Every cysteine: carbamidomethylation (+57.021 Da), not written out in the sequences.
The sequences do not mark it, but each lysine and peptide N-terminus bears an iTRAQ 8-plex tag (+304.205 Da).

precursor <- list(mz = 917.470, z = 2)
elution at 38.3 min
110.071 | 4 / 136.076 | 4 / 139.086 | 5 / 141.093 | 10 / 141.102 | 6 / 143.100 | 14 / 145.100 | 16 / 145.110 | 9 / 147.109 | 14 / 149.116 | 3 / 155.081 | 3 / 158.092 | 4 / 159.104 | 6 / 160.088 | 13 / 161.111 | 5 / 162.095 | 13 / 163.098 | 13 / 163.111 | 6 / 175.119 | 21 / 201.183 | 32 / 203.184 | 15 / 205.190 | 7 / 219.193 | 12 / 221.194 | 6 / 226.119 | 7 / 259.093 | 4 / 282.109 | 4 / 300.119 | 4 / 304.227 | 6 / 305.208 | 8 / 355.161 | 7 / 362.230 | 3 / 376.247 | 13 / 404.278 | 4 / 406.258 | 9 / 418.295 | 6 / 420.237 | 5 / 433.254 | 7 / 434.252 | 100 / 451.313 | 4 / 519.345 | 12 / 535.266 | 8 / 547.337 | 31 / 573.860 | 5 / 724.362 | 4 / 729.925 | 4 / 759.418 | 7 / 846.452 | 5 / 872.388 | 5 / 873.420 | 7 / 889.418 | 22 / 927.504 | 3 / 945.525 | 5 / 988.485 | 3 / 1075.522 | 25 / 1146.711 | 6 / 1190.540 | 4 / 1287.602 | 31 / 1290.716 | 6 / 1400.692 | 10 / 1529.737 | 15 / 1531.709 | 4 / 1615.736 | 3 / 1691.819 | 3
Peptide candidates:
* ELPDSVPQECTVR, 0.99
Theoretical neutral mass: 1832.9245 Da
Bonds covered: 8 of 12
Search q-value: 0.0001
Fragment matches:
110.071 | 4 unknown / 136.076 | 4 unknown / 139.086 | 5 unknown / 141.093 | 10 unknown / 141.102 | 6 unknown / 143.100 | 14 unknown / 145.100 | 16 unknown / 145.110 | 9 unknown / 147.109 | 14 unknown / 149.116 | 3 unknown / 155.081 | 3 unknown / 158.092 | 4 y1-NH3 / 159.104 | 6 unknown / 160.088 | 13 unknown / 161.111 | 5 unknown / 162.095 | 13 unknown / 163.098 | 13 unknown / 163.111 | 6 unknown / 175.119 | 21 y1 / 201.183 | 32 unknown / 203.184 | 15 unknown / 205.190 | 7 unknown / 219.193 | 12 unknown / 221.194 | 6 unknown / 226.119 | 7 int(PQ) / 259.093 | 4 unknown / 282.109 | 4 int(PDS-H2O) / 300.119 | 4 int(PDS) / 304.227 | 6 unknown / 305.208 | 8 unknown / 355.161 | 7 int(PQE) / 362.230 | 3 unknown / 376.247 | 13 unknown / 404.278 | 4 unknown / 406.258 | 9 a1 / 418.295 | 6 unknown / 420.237 | 5 unknown / 433.254 | 7 unknown / 434.252 | 100 b1 / 451.313 | 4 unknown / 519.345 | 12 a2 / 535.266 | 8 y4 / 547.337 | 31 b2 / 573.860 | 5 unknown / 724.362 | 4 unknown / 729.925 | 4 unknown / 759.418 | 7 b4 / 846.452 | 5 b5 / 872.388 | 5 y7-NH3 / 873.420 | 7 unknown / 889.418 | 22 y7 / 927.504 | 3 b6-H2O / 945.525 | 5 b6 / 988.485 | 3 y8 / 1075.522 | 25 y9 / 1146.711 | 6 unknown / 1190.540 | 4 y10 / 1287.602 | 31 y11 / 1290.716 | 6 unknown / 1400.692 | 10 y12 / 1529.737 | 15 unknown / 1531.709 | 4 unknown / 1615.736 | 3 unknown / 1691.819 | 3 unknown

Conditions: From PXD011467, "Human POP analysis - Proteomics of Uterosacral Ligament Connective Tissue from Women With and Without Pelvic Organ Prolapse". Material from Homo sapiens was analysed. The sample: material: uterosacral ligament connective tissue. Proteolysis was carried out with trypsin. The mass spectrometer used for acquisition was Q Exactive.